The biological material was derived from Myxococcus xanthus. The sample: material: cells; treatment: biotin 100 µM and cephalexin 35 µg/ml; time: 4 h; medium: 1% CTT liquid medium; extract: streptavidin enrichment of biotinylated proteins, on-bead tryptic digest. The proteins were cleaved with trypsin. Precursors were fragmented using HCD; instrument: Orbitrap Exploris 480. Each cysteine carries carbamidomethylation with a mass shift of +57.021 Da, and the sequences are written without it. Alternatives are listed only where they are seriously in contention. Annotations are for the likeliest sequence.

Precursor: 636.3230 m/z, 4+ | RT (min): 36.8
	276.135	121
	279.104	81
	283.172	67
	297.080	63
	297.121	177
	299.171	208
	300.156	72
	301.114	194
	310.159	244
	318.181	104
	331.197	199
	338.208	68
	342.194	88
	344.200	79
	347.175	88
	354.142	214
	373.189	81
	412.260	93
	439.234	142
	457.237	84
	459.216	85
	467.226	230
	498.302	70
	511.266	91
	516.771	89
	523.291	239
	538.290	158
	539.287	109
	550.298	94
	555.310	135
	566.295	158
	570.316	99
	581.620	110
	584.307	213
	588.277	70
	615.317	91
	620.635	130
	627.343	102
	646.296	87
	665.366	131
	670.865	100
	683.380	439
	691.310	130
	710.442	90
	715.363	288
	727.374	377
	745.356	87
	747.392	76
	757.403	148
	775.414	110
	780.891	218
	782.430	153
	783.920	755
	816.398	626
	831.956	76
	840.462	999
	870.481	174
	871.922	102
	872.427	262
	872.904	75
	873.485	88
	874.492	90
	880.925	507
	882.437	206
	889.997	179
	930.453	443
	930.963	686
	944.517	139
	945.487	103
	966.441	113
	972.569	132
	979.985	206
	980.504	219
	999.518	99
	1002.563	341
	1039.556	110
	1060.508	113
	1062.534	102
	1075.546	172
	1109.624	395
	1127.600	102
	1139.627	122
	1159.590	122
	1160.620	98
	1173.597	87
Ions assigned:
y3 331.197
y8 944.517
y9 1075.546
y10++ 715.363
y11++ 780.891
y12++ 816.398
y13++ 880.925
y14++ 930.453
y14+++ 620.635
y15++ 979.985
b6 584.307
b7 683.380
b8 782.430
y13-H2O++ 871.922
b3-H2O 297.121
b4-H2O 354.142
b5-H2O 467.226
b6-H2O 566.295
b7-H2O 665.366
internal QGL 299.171
internal VEA 300.156
y14++ M+1 930.963
Likeliest peptide: EGQGLVVVEAMK(+226.08)MENELKSPK [40%]; else something else [60%]
Observed mass: 2541.263 Da